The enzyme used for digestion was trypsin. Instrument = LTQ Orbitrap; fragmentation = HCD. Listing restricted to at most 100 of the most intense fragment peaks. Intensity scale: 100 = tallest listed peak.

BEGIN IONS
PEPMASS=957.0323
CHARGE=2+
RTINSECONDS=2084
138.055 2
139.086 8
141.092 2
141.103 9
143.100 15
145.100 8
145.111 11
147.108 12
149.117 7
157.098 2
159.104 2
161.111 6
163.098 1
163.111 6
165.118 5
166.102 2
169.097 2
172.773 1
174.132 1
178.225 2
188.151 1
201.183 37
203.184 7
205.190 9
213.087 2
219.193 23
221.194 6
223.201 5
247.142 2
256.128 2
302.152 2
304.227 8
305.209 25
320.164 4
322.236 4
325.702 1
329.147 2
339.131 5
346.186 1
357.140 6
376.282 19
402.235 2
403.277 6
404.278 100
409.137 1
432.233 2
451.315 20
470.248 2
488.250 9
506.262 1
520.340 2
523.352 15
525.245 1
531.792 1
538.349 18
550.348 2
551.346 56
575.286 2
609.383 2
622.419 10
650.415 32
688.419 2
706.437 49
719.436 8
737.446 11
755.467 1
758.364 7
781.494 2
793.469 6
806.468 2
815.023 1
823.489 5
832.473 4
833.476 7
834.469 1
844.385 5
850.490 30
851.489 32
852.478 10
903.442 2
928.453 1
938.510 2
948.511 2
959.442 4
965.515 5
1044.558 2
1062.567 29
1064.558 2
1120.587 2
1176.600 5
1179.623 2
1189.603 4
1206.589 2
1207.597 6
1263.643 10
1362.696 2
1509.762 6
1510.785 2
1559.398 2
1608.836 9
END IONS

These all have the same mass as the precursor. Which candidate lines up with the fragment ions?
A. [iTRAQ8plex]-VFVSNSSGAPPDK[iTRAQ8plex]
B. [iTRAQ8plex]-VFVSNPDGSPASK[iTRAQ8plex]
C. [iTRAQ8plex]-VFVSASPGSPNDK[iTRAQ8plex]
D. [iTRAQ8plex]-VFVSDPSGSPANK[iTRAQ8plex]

It is B, [iTRAQ8plex]-VFVSNPDGSPASK[iTRAQ8plex]. b and y ions with a match: 13 for A, 19 for B, 9 for C and 10 for D.

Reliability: 0.99
Marked peaks:
- 141.10: internal PA-CO
- 169.10: internal PA
- 213.09: internal PD
- 247.14: internal FV
- 256.13: internal SPA
- 305.21: whole tag
- 357.14: internal PDGS
- 376.28: a1
- 404.28: b1
- 451.32: y1
- 520.34: y2-H2O
- 523.35: a2
- 531.79: y8 2+
- 538.35: y2
- 551.35: b2
- 609.38: y3
- 622.42: a3
- 650.42: b3
- 688.42: y4-H2O
- 706.44: y4
- 719.44: b4-H2O
- 737.45: b4
- 793.47: y5
- 823.49: a5
- 832.47: y6-H2O
- 833.48: b5-H2O
- 834.47: b5-NH3
- 850.49: y6
- 851.49: b5
- 948.51: parent-NH3 2+
- 965.52: y7
- 1044.56: y8-H2O
- 1062.57: y8
- 1120.59: b8
- 1176.60: y9
- 1189.60: b9-H2O
- 1263.64: y10
- 1362.70: y11
- 1509.76: y12